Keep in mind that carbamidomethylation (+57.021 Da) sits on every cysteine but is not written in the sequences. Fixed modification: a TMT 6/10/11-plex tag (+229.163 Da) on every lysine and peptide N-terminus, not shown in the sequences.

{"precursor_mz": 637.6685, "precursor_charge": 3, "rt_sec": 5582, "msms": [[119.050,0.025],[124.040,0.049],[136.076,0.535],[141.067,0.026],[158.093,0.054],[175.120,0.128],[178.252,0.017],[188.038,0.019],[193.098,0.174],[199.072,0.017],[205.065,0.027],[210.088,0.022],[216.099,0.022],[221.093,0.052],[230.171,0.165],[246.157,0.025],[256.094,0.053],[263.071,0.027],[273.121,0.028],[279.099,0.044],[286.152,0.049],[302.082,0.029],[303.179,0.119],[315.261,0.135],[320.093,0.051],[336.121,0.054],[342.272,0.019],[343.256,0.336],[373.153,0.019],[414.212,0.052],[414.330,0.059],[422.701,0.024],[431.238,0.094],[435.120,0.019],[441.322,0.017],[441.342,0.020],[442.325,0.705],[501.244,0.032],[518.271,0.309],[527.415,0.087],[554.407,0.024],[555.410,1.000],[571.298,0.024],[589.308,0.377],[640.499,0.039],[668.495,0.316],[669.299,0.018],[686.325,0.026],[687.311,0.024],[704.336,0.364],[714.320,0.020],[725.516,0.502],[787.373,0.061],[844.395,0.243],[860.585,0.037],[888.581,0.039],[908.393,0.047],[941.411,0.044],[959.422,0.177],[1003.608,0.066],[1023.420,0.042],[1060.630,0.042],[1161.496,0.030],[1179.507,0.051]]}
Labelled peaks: 175.120: y1 +R; 246.157: y2 +A; 303.179: y3 +G; 431.238: y4 +Q; 518.271: y5 +S; 589.308: y6 +A; 704.336: y7 +D; 908.393: y9 +GM[+15.9949]; 1023.420: y10 +D; 343.256: b1 +I; 442.325: b2 +V; 555.410: b3 +L; 668.495: b4 +I; 725.516: b5 +G; 888.581: b6 +Y; 1003.608: b7 +D; 1060.630: b8 +G; 158.093: y1-NH3; 286.152: y3-NH3; 414.212: y4-NH3; 501.244: y5-NH3; 571.298: y6-H2O; 686.325: y7-H2O; 687.311: y7-NH3; 787.373: y8-CH4SO; 844.395: y9-CH4SO; 959.422: y10-CH4SO; 1179.507: y12-CH4SO; 315.261: a1; 414.330: a2; 527.415: a3; 640.499: a4; 860.585: a6; 193.098: int GY-CO; 205.065: int GM[+15.9949]; 216.099: int SQ; 221.093: int GY; 263.071: int M[+15.9949]D; 273.121: int SQG; 279.099: int YD; 320.093: int DGM[+15.9949]; 336.121: int GYD; 435.120: int DGM[+15.9949]D; 136.076: immonium Y; 230.171: cleaved tag
Best match: IVLIGYDGM[+15.9949]DASQGAR
ID confidence: 0.99
Lower-ranked matches: n/a
Mass error: +3.5 ppm
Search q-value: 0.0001
Protein match: Rhodanese domain protein (Dhaf_1508, B8FP35)
Position in protein: 280-295
Residues whose order the peaks leave open: none

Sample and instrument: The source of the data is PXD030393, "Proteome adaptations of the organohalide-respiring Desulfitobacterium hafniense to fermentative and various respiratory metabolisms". The sample was obtained from Desulfitobacterium hafniense DCB-2. Experimental condition: strain: DCB-2; material: cells; extract: OFF-Gel peptide fraction; fraction: 01. The enzyme used for digestion was trypsin. Setup: Orbitrap Fusion Lumos, HCD.